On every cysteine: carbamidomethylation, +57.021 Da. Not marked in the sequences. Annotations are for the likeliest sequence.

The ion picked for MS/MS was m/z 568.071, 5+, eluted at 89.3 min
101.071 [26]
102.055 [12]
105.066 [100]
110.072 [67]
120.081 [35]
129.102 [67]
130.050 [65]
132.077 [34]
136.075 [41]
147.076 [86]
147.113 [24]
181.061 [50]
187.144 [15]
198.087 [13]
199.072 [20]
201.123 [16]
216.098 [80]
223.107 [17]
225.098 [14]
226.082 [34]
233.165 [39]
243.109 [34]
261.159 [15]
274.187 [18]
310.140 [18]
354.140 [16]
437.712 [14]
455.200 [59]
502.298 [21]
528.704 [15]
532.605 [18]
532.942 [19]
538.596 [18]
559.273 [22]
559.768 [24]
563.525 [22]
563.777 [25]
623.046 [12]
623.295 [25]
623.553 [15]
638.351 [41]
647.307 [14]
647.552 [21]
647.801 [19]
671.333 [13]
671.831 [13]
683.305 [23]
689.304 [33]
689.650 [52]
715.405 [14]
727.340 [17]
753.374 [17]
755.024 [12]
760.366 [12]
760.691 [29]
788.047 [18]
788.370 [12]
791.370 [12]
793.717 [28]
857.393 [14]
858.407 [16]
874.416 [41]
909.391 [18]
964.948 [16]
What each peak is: 147.076 -> y1 +Q; 310.140 -> y2 +Y; 638.351 -> y5 +KIS; 753.374 -> y6 +N[+0.9840]; 671.333 -> y11++; 857.393 -> y14++ +DQE; 964.948 -> y16++ +SQ; 760.691 -> y19+++ +TIH; 793.717 -> y20+++ +V; 874.416 -> y22+++ +NQ; 216.098 -> b2 +SQ; 130.050 -> y1-NH3; 727.340 -> y12-NH3++; 791.370 -> y13-NH3++; 198.087 -> b2-H2O; 199.072 -> b2-NH3; 101.071 -> imm(Q); 102.055 -> imm(E); 110.072 -> imm(H); 136.075 -> imm(Y); 671.831 -> y11++ isotope
Candidate: SQNQVTIHSQDQEHGHKEN[+0.9840]KISYQ [highly likely]
Mods: deamidation on N19
Calculated mass: 2835.3172 Da
Share of listed intensity explained: 38%
Backbone bonds with an ion: 10 of 23
Protein: Semenogelin-2 (SEMG2, Q02383)
Observed mass: 2835.319 Da
Stretches of unproven order: S1-Q2, N3-Q4, T6-H8, S9-Q10, D11-E13, H14-E18, K20-S22

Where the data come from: Organism(s): Homo sapiens. Recorded for this sample: material: ejaculated spermatozoa. The data were collected using HCD fragmentation.